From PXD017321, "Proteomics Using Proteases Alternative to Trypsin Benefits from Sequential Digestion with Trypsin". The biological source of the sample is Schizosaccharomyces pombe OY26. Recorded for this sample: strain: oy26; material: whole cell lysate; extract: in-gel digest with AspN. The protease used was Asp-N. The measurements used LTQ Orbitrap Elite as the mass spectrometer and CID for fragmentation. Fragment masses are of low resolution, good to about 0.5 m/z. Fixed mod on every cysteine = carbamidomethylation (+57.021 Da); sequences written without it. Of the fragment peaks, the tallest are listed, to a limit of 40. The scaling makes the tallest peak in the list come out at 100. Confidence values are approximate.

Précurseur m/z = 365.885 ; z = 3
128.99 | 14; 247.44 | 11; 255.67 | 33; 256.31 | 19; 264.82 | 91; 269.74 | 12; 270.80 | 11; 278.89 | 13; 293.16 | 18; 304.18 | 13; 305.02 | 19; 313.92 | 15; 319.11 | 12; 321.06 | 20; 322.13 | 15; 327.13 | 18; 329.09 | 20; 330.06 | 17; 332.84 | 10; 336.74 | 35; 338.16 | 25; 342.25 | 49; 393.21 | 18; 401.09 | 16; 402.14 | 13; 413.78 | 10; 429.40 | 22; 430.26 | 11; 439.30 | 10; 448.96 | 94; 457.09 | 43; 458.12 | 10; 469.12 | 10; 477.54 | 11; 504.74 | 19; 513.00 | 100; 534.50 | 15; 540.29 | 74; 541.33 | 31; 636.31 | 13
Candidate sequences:
1. AKRSIFRFA | secure
Molecular formula: C51H82N16O11; Calculated mass: 1094.6349 Da; Intensity explained: 42%; Protein: Secretory component protein psh3 (psh3, Q9Y876); Order not fixed by the main ion series: R3-S4, R7-A9
Annotated peaks: 278.89 [b(5)++]; 327.13 [y(5)++]; 338.16 [b(3)-H2O]; 342.25 [y(8)+++]; 393.21 [y(3)]; 448.96 [y(7)++]; 513.00 [y(8)++]; 540.29 [y(4)]; 541.33 [y(4) M+1]